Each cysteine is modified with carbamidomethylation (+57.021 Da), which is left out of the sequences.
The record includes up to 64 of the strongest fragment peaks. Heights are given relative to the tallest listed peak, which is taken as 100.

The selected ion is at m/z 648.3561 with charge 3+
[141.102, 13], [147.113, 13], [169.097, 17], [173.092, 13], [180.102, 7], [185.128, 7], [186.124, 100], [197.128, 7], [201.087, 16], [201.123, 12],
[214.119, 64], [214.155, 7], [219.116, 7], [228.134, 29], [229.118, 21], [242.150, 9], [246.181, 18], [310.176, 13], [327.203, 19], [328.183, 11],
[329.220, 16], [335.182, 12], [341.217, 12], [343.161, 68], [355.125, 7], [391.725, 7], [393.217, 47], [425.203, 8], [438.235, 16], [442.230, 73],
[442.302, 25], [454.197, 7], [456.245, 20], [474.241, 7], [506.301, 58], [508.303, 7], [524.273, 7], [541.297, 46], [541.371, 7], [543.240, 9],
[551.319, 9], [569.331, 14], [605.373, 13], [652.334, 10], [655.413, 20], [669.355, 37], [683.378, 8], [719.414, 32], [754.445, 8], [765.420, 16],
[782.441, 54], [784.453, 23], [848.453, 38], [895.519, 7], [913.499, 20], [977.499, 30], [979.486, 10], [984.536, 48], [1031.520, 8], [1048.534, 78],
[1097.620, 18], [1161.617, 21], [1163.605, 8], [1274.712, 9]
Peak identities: 186.12 [a2], 1048.53 [y9], 442.23 [b4], 343.16 [b3], 214.12 [b2], 506.30 [y4], 782.44 [b7], 984.54 [y9-CH4SO], 393.22 [y3], 541.30 [b5], 848.45 [y7], 669.36 [b6], 719.41 [y6], 977.50 [y8], 228.13 [int(VQ)], 442.30 [y4-CH4SO], 784.45 [y7-CH4SO], 229.12 [int(VE)], 1161.62 [y10], 655.41 [y6-CH4SO], 913.50 [y8-CH4SO], 456.25 [int(EVVQ)], 327.20 [int(VVQ)], 1097.62 [y10-CH4SO], 246.18 [y2], 201.09 [int(AE)], 765.42 [b7-NH3], 329.22 [y3-CH4SO], 147.11 [y1], 173.09 [int(AE-CO)], 605.37 [y5], 341.22 [int(VQI)], 201.12 [int(VE-CO)], 652.33 [b6-NH3], 242.15 [int(QI)], 1274.71 [y11], 754.45 [a7], 425.20 [b4-NH3], 524.27 [b5-NH3], 214.16 [int(QI-CO)], 474.24 [int(NVLM(+15.99))], 541.37 [y5-CH4SO], 895.52 [b8], 185.13 [int(IA)]
Rank 1: NVEVVQIIAEENVLM(+15.99)VK (secure, 99%)
Modifications: oxidation on M15 | Formula: C85H147N21O28S | Calculated monoisotopic mass: 1942.0445 Da | Precursor mass error: +1.0 ppm | Backbone bonds with an ion: 15 of 16 | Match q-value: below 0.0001 | From protein: Large ribosomal subunit protein uL3 (rplC, Q6MJ15) | Location: 188-204 | Taxon: Bdellovibrio bacteriovorus

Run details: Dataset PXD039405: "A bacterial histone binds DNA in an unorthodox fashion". Sample details: organism: Bdellovibrio bacteriovorus; material: cells; extract: whole cell extract; method: Q Exactive, HCD, 120 min gradient. Proteins were cut into peptides with trypsin. Fragmentation mode: HCD.